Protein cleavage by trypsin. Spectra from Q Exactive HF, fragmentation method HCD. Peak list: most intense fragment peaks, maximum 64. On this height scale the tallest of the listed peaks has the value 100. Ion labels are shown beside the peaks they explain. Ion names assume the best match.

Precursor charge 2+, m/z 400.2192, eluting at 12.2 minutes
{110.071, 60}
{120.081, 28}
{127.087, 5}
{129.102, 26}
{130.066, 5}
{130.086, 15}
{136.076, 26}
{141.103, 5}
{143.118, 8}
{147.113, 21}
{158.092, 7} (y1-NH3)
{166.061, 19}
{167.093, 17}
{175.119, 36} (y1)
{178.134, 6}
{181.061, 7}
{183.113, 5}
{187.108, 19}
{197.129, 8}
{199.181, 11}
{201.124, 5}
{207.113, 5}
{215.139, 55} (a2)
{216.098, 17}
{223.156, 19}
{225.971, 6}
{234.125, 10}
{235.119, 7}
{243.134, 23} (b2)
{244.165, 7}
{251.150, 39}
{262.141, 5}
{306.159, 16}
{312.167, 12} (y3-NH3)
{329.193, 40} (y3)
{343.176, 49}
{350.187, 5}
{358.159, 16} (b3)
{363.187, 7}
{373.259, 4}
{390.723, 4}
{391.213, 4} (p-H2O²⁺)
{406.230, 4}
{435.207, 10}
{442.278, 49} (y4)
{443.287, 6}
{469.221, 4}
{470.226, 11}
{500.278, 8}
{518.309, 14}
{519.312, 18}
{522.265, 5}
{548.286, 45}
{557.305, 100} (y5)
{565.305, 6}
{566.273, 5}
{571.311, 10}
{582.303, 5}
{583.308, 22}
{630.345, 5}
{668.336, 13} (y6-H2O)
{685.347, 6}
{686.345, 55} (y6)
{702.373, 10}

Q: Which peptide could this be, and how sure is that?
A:
#1 LEDLPGR, probability 0.99

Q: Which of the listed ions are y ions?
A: y1, y3, y4, y5 and y6.